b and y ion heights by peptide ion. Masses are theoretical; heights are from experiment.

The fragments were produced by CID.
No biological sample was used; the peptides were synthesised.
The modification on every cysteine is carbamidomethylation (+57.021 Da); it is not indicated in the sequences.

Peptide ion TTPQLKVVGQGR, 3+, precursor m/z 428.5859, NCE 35
175.119 [0.040] = y1
203.103 [0.110] = b2
384.734 [0.020] = b7²⁺
417.220 [0.050] = y4
516.289 [0.010] = y5
541.298 [1.000] = b5

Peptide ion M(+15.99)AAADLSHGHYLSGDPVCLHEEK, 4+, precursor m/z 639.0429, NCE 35
219.080 [0.060] = b2
276.155 [0.050] = y2
290.117 [0.050] = b3
361.154 [0.010] = b4
405.198 [0.020] = y3
408.189 [0.040] = y6²⁺
476.181 [0.030] = b5
504.222 [0.040] = b10²⁺
506.250 [0.780] = y8²⁺
514.893 [0.050] = b15³⁺
516.245 [0.010] = y13³⁺
542.257 [0.050] = y4
547.244 [0.050] = b16³⁺
580.939 [0.030] = y15³⁺
585.753 [0.050] = b11²⁺
592.274 [0.020] = y10²⁺
633.610 [0.010] = b18³⁺
655.341 [0.050] = y5
685.812 [0.040] = b13²⁺
692.332 [0.050] = y12²⁺
693.330 [0.120] = y18³⁺
716.991 [0.020] = b20³⁺
731.672 [0.220] = y19³⁺
755.352 [0.580] = y20³⁺
760.005 [0.150] = b21³⁺
771.836 [1.000] = b15²⁺
773.864 [0.100] = y13²⁺
779.031 [0.700] = y21³⁺
803.020 [0.170] = b22³⁺
813.356 [0.010] = b8
815.372 [0.160] = y6
820.362 [0.070] = b16²⁺
870.377 [0.060] = b9
870.904 [0.030] = y15²⁺
914.440 [0.020] = y7
939.434 [0.020] = y16²⁺
949.912 [0.010] = b18²⁺
1007.436 [0.020] = b10
1011.493 [0.050] = y8
1183.541 [0.010] = y10

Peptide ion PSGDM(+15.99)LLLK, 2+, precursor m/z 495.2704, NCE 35
147.113 [0.051] = y1
185.092 [0.194] = b2
242.114 [0.316] = b3
260.197 [0.194] = y2
357.140 [0.337] = b4
373.281 [0.071] = y3
374.717 [0.071] = y6²⁺
403.228 [0.041] = y7²⁺
446.744 [0.071] = y8²⁺
486.365 [0.684] = y4
504.176 [0.020] = b5
617.260 [0.092] = b6
633.400 [0.377] = y5
730.344 [0.296] = b7
748.427 [0.582] = y6
805.449 [1.000] = y7
843.428 [0.296] = b8
892.481 [0.929] = y8

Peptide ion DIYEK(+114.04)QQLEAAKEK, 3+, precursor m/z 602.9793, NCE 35
229.118 [0.030] = b2
521.224 [0.020] = b4
522.788 [0.020] = y9²⁺
546.325 [0.030] = y5
566.785 [0.010] = b8²⁺
643.857 [0.070] = y10²⁺
675.367 [0.040] = y6
708.378 [0.140] = y11²⁺
788.451 [0.020] = y7
789.910 [1.000] = y12²⁺